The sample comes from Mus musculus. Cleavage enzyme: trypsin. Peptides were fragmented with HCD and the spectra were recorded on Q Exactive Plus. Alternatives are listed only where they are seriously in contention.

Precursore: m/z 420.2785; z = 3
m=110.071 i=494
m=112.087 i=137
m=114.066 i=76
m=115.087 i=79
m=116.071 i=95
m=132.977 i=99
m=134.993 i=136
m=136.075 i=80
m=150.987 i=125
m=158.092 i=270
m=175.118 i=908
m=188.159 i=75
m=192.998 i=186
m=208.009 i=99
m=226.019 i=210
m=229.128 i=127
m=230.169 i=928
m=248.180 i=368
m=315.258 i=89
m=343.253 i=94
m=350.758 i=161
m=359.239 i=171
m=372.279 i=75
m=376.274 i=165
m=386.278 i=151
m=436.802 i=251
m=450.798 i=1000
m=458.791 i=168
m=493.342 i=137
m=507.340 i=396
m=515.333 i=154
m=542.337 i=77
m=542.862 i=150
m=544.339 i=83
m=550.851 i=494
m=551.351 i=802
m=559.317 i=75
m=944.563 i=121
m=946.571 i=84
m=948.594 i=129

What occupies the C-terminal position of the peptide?
Arginine (R).

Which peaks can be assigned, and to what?
* 450.798 = b4++
* 230.169 = tag ion
* 175.118 = y1
* 507.340 = b5++
* 158.092 = y1-NH3
* 359.239 = y3
* 458.791 = y6++
* 350.758 = b2++
* 386.278 = b3++
* 542.862 = b6++
* 112.087 = R-NH3 immonium
* 229.128 = y2-NH3
* 343.253 = b1
* 315.258 = a1
* 559.317 = y5

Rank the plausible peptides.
{"(tmt)-LK(tmt)AEIAR": "85%", "(tmt)-LK(tmt)AELAR": "15%"}
These differ only by I and L, which have the same mass.

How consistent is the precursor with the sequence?
From the calculated m/z, 420.2798, an error of -3.0 ppm follows.

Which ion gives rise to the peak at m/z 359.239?
m/z 359.239 is identified as y3, representing the last 3 residues (IAR), charge 1+.

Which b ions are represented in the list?
b1, b2, b3, b4, b5 and b6.

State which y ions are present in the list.
y1, y3, y5 and y6.